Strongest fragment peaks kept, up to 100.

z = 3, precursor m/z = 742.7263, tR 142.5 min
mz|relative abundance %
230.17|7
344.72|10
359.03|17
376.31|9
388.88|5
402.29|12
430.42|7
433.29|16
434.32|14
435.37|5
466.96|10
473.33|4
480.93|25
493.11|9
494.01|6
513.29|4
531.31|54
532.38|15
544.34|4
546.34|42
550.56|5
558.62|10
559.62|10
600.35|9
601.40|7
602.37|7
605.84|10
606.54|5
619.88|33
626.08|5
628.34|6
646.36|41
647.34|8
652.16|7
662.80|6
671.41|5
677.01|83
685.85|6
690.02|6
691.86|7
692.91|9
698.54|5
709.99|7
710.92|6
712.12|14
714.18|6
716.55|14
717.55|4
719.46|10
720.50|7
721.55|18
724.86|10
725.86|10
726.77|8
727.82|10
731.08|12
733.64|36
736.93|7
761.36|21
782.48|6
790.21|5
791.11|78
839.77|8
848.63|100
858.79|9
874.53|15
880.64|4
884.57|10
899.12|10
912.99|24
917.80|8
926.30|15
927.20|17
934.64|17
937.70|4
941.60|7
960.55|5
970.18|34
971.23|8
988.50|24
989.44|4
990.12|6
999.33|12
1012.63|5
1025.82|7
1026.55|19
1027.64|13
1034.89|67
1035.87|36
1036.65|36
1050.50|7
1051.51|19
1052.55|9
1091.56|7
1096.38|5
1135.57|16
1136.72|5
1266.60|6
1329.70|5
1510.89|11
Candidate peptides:
1. (+229.16)-EK(+229.16)PFMFNLDDENIR [99%]
PTMs: a TMT 6/10/11-plex tag on the N-terminus and a TMT 6/10/11-plex tag on K2 | Molecular formula: C94[13C]8H158N22[15N]2O29S | Calculated mass: 2225.1556 Da | Mass error: +0.6 ppm | Intensity explained: 52% | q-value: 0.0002 | Source protein: Pleckstrin homology domain-containing family A member 2 (PLEKHA2, Q9HB19) | Protein positions: 408-421 | Taxon: Homo sapiens | Order taken from the database: P3-F4
Peak identities:
402.29  y(3)
531.31  y(4)
646.36  y(5)
761.36  y(6)
874.53  y(7)
988.50  y(8)
1135.57  y(9)
1266.60  y(10)
934.64  y(13)²⁺
716.55  b(2)
359.03  b(2)²⁺
960.55  b(4)
480.93  b(4)²⁺
1091.56  b(5)
546.34  b(5)²⁺
619.88  b(6)²⁺
677.01  b(7)²⁺
733.64  b(8)²⁺
791.11  b(9)²⁺
848.63  b(10)²⁺
912.99  b(11)²⁺
970.18  b(12)²⁺
1026.55  b(13)²⁺
513.29  y(4)-H2O
628.34  y(5)-H2O
532.38  y(4)+i
647.34  y(5)+i
717.55  b(2)+i
989.44  y(8)+i
1136.72  y(9)+i

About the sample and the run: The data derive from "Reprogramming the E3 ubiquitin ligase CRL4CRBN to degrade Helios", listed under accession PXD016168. The sample material stems from Homo sapiens. Recorded for this sample: run type: fraction series; strain: Jurkat; material: cells; health: T-cell acute lymphoblastic leukemia cell line; time: 4 hours; tmt channels: vehicle (DMSO) x3, ALV1 1 µM, ALV2 1 µM; fraction: 24. The protease used was trypsin. Mass spectrometer: Orbitrap Fusion Lumos. Fragmentation method: CID. Fragment tolerance: 0.5 m/z.